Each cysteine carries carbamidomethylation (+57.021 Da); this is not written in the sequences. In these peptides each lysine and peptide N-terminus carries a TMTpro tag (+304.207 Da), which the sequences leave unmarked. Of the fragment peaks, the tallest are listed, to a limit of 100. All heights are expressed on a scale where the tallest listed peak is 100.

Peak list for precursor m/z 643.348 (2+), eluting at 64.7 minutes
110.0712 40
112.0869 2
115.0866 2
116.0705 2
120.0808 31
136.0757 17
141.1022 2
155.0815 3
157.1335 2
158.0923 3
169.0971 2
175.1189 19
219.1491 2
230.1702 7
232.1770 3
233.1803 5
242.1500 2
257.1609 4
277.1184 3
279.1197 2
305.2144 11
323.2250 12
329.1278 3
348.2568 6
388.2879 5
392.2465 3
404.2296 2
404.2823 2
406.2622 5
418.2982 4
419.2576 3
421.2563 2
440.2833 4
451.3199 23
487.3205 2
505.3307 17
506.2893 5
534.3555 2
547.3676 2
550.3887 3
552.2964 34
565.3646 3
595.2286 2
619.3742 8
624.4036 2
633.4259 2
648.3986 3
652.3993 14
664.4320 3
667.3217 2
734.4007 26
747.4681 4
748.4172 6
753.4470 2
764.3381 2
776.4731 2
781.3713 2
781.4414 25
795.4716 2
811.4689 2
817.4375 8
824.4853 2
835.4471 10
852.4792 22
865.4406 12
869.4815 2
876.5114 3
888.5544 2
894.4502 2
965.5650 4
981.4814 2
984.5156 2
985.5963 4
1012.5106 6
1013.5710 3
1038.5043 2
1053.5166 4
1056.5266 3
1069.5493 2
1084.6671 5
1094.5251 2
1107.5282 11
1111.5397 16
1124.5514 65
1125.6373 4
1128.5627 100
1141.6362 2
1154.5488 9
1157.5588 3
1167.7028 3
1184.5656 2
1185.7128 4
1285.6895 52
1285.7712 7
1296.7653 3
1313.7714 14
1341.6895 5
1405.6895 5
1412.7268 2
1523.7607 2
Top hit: SLNDMFVR
Reliability: very high, 99%
Modified residues: only the fixed ones
Matched intensity: 30%
Cleavages seen: 7 of 7
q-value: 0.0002
Protein: Glypican 6 (Gpc6, A0ABK0M181)
Position in protein: 151-158
Taxon: Rattus norvegicus
Order not shown by the fragments: none
Annotated peaks: 175.1189 y1 | 421.2563 y3 | 552.2964 y4 | 667.3217 y5 | 781.3713 y6 | 894.4502 y7 | 392.2465 b1 | 505.3307 b2 | 619.3742 b3 | 734.4007 b4 | 865.4406 b5 | 1012.5106 b6 | 158.0923 y1-NH3 | 257.1609 y2-NH3 | 404.2296 y3-NH3 | 764.3381 y6-NH3 | 487.3205 b2-H2O | 984.5156 a6 | 1285.6895 prec | 112.0869 immonium R-NH3 | 120.0808 immonium F | 305.2144 cleaved tag

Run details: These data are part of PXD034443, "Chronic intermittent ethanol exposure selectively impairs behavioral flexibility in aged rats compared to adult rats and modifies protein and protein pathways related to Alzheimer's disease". organism=Rattus norvegicus. Enzyme: trypsin. Instrument: Q Exactive HF.